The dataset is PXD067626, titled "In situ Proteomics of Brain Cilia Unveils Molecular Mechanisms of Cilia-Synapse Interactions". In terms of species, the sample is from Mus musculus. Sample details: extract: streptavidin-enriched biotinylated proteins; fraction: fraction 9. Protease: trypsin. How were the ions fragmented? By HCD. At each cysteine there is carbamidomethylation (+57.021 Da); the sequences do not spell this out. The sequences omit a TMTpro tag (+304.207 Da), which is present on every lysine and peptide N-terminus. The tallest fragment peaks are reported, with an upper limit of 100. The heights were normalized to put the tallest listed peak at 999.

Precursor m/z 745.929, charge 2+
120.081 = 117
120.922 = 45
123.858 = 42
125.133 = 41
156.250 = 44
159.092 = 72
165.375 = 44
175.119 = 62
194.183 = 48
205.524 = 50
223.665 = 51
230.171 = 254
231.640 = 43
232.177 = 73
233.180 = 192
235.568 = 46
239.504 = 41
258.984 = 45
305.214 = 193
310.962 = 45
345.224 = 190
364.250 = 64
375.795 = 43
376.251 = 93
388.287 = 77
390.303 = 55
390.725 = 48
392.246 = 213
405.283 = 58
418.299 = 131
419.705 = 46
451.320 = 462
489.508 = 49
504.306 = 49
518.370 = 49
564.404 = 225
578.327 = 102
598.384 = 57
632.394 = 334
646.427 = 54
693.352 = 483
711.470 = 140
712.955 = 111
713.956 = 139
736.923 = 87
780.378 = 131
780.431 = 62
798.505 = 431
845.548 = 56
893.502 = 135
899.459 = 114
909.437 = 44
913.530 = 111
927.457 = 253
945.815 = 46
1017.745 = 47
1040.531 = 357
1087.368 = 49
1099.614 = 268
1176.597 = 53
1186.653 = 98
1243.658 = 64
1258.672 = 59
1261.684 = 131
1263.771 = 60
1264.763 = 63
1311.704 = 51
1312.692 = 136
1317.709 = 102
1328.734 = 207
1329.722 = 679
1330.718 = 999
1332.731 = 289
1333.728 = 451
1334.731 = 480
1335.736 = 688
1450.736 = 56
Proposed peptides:
1. SWDSFLK [0.99]
Molecular formula: C58[13C]14H109N11[15N]4O18 | Intensity explained: 33% | Bonds covered: 6 of 6 | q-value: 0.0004 | Precursor neutral mass: 1489.843 Da | Stretches of unproven order: none
Labelled peaks: 693.352 [b3], 451.320 [y1], 798.505 [y4], 1040.531 [b6], 1099.614 [y6], 927.457 [b5], 564.404 [y2], 392.246 [b1], 305.214 [cleaved tag], 711.470 [y3], 780.378 [b4], 120.081 [Imm-F], 899.459 [a5], 913.530 [y5], 578.327 [b2], 736.923 [precursor-18^2], 159.092 [Imm-W], 364.250 [a1], 909.437 [b5-18]